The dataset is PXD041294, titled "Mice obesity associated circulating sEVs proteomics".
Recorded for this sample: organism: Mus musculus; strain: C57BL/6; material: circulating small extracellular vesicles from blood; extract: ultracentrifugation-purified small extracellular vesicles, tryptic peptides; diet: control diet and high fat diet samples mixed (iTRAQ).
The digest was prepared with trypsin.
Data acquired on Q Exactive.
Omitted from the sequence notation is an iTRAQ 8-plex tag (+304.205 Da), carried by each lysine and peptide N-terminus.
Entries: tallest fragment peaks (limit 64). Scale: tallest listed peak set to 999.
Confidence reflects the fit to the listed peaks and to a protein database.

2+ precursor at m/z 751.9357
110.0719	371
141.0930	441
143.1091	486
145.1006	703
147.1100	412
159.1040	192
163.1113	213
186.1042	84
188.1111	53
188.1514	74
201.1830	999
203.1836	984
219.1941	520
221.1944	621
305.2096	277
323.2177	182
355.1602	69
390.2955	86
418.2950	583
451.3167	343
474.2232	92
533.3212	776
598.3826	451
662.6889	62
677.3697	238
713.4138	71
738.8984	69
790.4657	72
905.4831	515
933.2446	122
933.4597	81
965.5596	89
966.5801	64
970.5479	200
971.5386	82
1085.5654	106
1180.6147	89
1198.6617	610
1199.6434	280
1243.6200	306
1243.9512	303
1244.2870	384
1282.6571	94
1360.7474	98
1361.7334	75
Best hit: IDGSLDFK
Match confidence: near certain, 99%
Modifications: only the fixed ones; Elemental formula: C54[13C]14H111N15[15N]2O20; Calculated mass: 1501.8602 Da; Precursor mass error: -2.2 ppm; Measured neutral mass: 1501.857 Da
Annotation: 305.2096 [intact tag], 390.2955 [a1], 418.2950 [b1], 451.3167 [y1], 533.3212 [b2], 598.3826 [y2], 677.3697 [b4], 713.4138 [y3], 790.4657 [b5], 905.4831 [b6], 970.5479 [y6], 1085.5654 [y7]